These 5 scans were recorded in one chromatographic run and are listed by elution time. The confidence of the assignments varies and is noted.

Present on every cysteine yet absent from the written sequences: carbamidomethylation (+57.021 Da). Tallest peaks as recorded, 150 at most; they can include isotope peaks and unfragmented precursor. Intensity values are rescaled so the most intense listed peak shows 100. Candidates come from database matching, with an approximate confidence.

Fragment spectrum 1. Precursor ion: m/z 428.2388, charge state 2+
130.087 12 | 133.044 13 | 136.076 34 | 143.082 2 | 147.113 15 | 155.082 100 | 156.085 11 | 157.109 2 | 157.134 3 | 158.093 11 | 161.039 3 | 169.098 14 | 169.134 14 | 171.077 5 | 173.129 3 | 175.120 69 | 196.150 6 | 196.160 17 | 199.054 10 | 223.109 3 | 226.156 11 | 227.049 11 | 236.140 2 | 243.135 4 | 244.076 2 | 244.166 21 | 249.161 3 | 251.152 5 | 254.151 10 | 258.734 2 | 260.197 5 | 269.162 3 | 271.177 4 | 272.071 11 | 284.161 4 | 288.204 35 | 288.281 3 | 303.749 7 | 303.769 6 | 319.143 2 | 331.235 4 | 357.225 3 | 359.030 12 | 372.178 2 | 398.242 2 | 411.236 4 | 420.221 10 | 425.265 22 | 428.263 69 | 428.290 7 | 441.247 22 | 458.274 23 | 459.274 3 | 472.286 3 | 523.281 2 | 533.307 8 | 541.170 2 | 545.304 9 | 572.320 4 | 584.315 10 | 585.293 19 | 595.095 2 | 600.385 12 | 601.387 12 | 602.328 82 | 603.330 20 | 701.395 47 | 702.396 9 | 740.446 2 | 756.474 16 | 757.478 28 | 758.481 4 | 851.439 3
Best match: GPVGSP[Oxidation]GLR 75%
Measured neutral mass: 854.463 Da
Marked peaks: 143.082 int. P[Oxidation]G-CO, 155.082 b2+, 156.085 b2+ isotope, 157.109 y1-H2O+, 158.093 y1-NH3+, 171.077 int. P[Oxidation]G, 175.120 y1+, 226.156 a3+, 236.140 b3-H2O+, 254.151 b3+, 271.177 y2-NH3+, 284.161 int. P[Oxidation]GL, 288.204 y2+, 441.247 y4-NH3+, 458.274 y4+, 459.274 y4+ isotope, 545.304 y5+, 584.315 y6-H2O+, 602.328 y6+, 603.330 y6+ isotope, 701.395 y7+, 702.396 y7+ isotope

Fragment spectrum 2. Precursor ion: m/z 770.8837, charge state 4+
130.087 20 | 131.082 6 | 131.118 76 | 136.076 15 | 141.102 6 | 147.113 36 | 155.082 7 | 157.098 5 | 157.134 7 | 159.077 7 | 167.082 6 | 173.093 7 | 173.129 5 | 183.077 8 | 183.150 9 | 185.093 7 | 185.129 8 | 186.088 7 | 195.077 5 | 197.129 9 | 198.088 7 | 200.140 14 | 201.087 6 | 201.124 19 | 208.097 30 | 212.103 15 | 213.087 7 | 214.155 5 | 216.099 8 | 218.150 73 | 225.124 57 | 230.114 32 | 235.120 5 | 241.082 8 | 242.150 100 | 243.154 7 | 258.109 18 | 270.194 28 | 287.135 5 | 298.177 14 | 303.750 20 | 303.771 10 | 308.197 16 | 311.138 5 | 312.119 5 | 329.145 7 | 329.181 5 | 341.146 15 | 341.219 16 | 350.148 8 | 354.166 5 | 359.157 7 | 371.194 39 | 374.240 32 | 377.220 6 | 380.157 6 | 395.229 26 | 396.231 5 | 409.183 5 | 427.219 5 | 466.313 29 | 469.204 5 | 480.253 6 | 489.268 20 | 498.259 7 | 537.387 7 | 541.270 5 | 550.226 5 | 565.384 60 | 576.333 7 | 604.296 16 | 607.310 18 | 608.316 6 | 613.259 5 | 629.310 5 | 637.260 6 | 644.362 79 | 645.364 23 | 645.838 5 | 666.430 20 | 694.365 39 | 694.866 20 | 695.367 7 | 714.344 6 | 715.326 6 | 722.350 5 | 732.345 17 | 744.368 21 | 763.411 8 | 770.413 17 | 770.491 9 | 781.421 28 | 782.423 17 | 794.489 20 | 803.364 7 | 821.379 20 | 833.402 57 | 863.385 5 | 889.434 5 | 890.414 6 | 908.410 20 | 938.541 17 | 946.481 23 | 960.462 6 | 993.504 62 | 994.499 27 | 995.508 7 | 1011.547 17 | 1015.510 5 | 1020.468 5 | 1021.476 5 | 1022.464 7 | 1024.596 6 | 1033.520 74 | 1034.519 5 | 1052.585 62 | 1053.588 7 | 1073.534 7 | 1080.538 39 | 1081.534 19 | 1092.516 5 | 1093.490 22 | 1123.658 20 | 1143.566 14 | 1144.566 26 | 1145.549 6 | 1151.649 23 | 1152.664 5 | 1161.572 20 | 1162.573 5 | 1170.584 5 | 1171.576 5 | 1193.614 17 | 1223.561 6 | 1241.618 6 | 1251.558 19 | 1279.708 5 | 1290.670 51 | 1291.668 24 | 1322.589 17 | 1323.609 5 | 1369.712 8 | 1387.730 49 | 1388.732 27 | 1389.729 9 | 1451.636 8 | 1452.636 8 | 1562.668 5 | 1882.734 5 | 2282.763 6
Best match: LQEAGTGQSPEDHASLAPPLSPDHPSLEAK isolated at M+1 90%
Modified residues: none
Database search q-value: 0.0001
Measured neutral mass: 3079.506 Da (M+1 peak)
Residues whose order the peaks leave open: L1-Q2, A4-A17, P22-D23, P25-E28
Marked peaks: 130.087 y1-NH3+, 147.113 y1+, 198.088 int. GTG-H2O, 200.140 y2-H2O+, 201.124 y2-NH3+, 212.103 int. AGT-H2O, 214.155 a2+, 216.099 int. GTG, 218.150 y2+, 225.124 b2-NH3+, 230.114 int. AGT, 242.150 b2+, 243.154 b2+ isotope, 258.109 int. EAG, 287.135 int. TGQ, 298.177 int. PLS, 308.197 int. PPL, 311.138 int. QEA-H2O, 329.145 int. QEA, 329.181 y3-H2O+, 350.148 int. PDH, 354.166 b3-NH3+, 359.157 int. EAGT, 371.194 b3+, 395.229 int. PPLS, 396.231 int. PPLS isotope, 427.219 int. PSLE, 498.259 int. PSLEA, 550.226 int. PEDHA, 607.310 int. PPLSPD, 608.316 int. PPLSPD isotope, 637.260 int. PEDHAS, 644.362 y6+, 645.364 y6+ isotope, 645.838 y12++, 694.365 y13++, 694.866 y13++ isotope, 695.367 y13++ 2nd isotope, 763.411 y7-H2O+, 781.421 y7+, 782.423 y7+ isotope, 993.504 y9+, 994.499 y9+ isotope, 995.508 y9+ 2nd isotope, 1080.538 y10+, 1081.534 y10+ isotope, 1193.614 y11+, 1290.670 y12+, 1291.668 y12+ isotope, 1369.712 y13-H2O+, 1387.730 y13+, 1388.732 y13+ isotope, 1389.729 y13+ 2nd isotope

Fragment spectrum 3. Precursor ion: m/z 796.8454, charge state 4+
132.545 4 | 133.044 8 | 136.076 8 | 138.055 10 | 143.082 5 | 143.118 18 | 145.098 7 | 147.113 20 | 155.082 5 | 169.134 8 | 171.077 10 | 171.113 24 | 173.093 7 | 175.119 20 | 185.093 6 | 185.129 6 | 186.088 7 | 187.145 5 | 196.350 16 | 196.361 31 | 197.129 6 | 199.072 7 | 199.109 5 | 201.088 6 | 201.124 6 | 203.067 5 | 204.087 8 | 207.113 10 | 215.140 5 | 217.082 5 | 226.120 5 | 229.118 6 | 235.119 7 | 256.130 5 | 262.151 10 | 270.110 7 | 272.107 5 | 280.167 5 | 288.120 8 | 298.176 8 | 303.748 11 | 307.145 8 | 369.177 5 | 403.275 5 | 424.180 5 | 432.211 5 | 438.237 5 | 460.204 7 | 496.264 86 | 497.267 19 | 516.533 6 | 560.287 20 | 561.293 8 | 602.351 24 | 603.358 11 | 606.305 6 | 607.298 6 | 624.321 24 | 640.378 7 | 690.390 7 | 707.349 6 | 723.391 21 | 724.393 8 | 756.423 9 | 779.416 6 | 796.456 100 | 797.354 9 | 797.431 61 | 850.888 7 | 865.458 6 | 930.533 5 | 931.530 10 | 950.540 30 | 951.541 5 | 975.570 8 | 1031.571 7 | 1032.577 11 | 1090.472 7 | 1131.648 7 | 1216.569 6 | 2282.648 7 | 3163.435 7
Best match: TPVSDDAESTSMFDMRCEEEAAVQPHSR isolated at M+2 90%
Modified residues: only the fixed ones
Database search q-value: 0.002
Measured neutral mass: 3183.352 Da (M+2 peak)
Residues whose order the peaks leave open: T1-P2, S4-E20, P25-H26
Marked peaks: 133.044 imm. C(cam), 171.113 a2+, 175.119 y1+, 199.109 b2+, 262.151 y2+, 270.110 int. AES-H2O, 280.167 b3-H2O+, 288.120 int. AES, 298.176 b3+, 496.264 y4+, 497.267 y4+ isotope, 606.305 y5-H2O+, 607.298 y5-NH3+, 624.321 y5+, 723.391 y6+, 724.393 y6+ isotope, 865.458 y8+

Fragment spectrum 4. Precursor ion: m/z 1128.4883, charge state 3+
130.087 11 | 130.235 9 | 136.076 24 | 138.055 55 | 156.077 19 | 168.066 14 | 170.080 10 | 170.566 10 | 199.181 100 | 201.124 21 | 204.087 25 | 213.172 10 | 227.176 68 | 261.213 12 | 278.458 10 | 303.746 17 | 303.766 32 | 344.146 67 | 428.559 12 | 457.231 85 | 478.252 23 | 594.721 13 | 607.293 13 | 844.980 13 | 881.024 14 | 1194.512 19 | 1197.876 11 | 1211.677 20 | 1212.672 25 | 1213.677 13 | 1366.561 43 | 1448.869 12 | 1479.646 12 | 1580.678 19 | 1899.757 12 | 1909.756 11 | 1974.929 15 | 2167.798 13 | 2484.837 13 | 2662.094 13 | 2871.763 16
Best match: LLDDISNGYDDSENGGHTLGDSSYSYETTEK isolated at M+1 65%; else LLDDISN[Deamidated]GYDDSENGGHTLGDSSYSYETTEK 15%; else LLDDISNGYDDSEN[Deamidated]GGHTLGDSSYSYETTEK 10%
Measured neutral mass: 3382.443 Da (M+1 peak)
Marked peaks (top candidate): 130.087 y1-NH3+, 136.076 imm. Y, 199.181 a2+, 201.124 int. IS, 227.176 b2+, 344.146 int. LDD, 457.231 b4+, 478.252 y4+, 607.293 y5+, 1194.512 y10+, 1366.561 y12+, 1479.646 y13+, 1580.678 y14+

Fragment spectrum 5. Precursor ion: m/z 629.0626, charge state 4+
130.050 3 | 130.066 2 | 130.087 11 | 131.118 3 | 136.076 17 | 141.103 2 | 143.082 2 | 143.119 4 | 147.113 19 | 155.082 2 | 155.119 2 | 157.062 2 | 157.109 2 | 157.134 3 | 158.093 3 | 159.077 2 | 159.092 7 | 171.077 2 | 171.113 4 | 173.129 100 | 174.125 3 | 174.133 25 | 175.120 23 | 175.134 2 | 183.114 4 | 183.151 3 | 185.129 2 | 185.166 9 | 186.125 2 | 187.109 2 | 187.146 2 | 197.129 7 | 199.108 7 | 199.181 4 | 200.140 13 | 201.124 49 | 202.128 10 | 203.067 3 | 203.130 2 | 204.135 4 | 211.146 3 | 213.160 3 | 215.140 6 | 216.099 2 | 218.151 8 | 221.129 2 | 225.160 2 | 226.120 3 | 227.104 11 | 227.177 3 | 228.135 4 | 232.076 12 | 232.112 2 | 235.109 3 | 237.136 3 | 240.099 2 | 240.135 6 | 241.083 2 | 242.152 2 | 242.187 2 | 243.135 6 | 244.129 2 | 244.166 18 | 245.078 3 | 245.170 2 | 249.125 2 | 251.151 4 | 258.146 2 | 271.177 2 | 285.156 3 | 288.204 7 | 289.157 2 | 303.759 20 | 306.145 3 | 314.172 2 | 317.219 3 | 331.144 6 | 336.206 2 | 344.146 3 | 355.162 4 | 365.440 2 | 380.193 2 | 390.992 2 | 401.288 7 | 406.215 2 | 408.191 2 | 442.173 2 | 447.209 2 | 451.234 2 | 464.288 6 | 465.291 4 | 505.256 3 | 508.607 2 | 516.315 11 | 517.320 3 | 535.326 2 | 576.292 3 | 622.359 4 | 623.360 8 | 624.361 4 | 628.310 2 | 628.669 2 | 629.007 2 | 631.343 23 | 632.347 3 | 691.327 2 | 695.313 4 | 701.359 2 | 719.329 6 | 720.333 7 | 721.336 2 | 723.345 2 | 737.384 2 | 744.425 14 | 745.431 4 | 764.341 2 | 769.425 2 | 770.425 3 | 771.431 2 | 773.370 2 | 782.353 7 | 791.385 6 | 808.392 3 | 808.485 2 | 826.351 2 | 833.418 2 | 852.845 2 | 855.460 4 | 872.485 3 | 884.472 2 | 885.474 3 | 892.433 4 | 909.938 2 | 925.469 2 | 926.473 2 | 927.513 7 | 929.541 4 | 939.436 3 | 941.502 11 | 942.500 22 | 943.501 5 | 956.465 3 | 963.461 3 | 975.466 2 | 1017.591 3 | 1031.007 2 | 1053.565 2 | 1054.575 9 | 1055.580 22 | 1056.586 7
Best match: ACVVHGSDLKDMTPEQLDDILR isolated at M+1 99%
Modified residues: only the fixed ones
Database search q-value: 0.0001
Measured neutral mass: 2512.221 Da (M+1 peak)
Residues whose order the peaks leave open: A1-C2, V4-D8, D11-E15
Marked peaks: 157.109 y1-H2O+, 158.093 y1-NH3+, 175.120 y1+, 232.076 b2+, 271.177 y2-NH3+, 288.204 y2+, 331.144 b3+, 401.288 y3+, 516.315 y4+, 517.320 y4+ isotope, 631.343 y5+, 632.347 y5+ isotope, 723.345 y12++, 744.425 y6+, 745.431 y6+ isotope, 826.351 b8+, 855.460 y7-NH3+, 872.485 y7+, 939.436 b9+

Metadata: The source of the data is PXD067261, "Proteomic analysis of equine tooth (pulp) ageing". The sample was taken from Equus caballus. Label-free proteomics of horse cheek tooth dental pulp to characterise protein changes with ageing and dental disease. Teeth came from mature adult, old healthy and diseased (apical infection) horses, with old healthy teeth as age-matched controls for disease. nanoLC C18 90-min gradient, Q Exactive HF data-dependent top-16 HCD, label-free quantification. Sample conditions: material: dental pulp of cheek tooth; extract: guanidine hydrochloride extract. Peptides were produced with trypsin as the protease. MS/MS acquired on Q Exactive HF.